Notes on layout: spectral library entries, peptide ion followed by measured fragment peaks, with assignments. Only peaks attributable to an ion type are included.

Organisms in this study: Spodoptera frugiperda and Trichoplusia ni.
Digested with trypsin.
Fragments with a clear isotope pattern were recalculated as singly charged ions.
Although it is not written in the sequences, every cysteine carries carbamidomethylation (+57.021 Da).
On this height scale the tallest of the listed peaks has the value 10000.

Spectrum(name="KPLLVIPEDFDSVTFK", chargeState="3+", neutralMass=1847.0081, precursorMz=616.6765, peakList=[(120.081,10000,"F immonium"),(129.102,4653,"y1-H2O"),(130.086,1740,"y1-NH3"),(147.113,3228,"y1"),(226.154,951,"b2"),(294.182,1534,"y2"),(321.228,692,"b3-H2O"),(324.226,2651,"b6-NH3²⁺"),(339.239,1193,"b3"),(342.129,2554,"internal PED"),(395.229,1888,"y3"),(423.296,1333,"internal PLLV"),(452.324,1418,"b4"),(551.391,5527,"b5"),(581.330,1362,"y5"),(636.482,710,"a6"),(664.475,4929,"b6"),(696.356,1821,"y6"),(843.427,877,"y7"),(958.451,2284,"y8"),(1087.486,883,"y9"),(1184.548,2285,"y10")])
Est. probability: 99%

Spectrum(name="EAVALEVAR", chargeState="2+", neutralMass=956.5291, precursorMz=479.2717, peakList=[(158.092,1513,"y1-NH3"),(173.092,4531,"a2"),(175.119,7235,"y1"),(183.076,2208,"b2-H2O"),(201.087,4562,"b2"),(229.128,791,"y2-NH3"),(246.155,985,"y2"),(282.144,4198,"b3-H2O"),(300.155,912,"b3"),(314.170,1034,"internal ALE"),(345.224,3389,"y3"),(353.181,1378,"b4-H2O"),(474.266,5951,"y4"),(587.351,6265,"y5"),(658.386,10000,"y6"),(757.457,3114,"y7")])
Est. probability: 99%

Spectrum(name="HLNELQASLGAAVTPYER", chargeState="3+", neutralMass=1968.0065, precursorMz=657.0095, peakList=[(110.072,7710,"H immonium"),(129.066,2964,"internal GA"),(136.076,9644,"Y immonium"),(143.118,3586,"internal LG-CO"),(171.113,3735,"internal LG"),(173.129,2097,"internal SL-CO"),(175.119,8198,"y1"),(201.123,2871,"internal SL"),(233.130,2430,"internal PY-CO"),(242.150,2236,"internal LQ"),(251.151,2250,"b2"),(258.145,1653,"internal SLG"),(261.125,3359,"internal PY"),(494.238,5254,"b4"),(547.251,2188,"y4-NH3"),(564.278,7090,"y4"),(607.320,8823,"b5"),(665.326,8477,"y5"),(735.381,8706,"b6"),(764.394,7715,"y6"),(806.415,6270,"b7"),(835.432,5415,"y7"),(875.435,9316,"b8-H2O"),(893.449,6265,"b8"),(906.469,3252,"y8"),(963.489,10000,"y9"),(1063.554,5039,"b10")])
Est. probability: 99%

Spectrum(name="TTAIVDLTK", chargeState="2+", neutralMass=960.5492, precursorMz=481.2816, peakList=[(129.102,4294,"y1-H2O"),(130.086,10000,"y1-NH3"),(147.113,4910,"y1"),(175.107,6123,"a2"),(185.092,4749,"b2-H2O"),(203.103,2754,"b2"),(230.150,663,"y2-H2O"),(248.161,2610,"y2"),(256.130,2742,"b3-H2O"),(328.186,1997,"internal IVD"),(361.245,2073,"y3"),(399.224,2114,"internal AIVD"),(429.236,475,"internal VDLT"),(476.270,2644,"y4"),(575.340,3899,"y5"),(688.424,2683,"y6"),(759.461,4290,"y7"),(860.506,495,"y8")])
Est. probability: 99%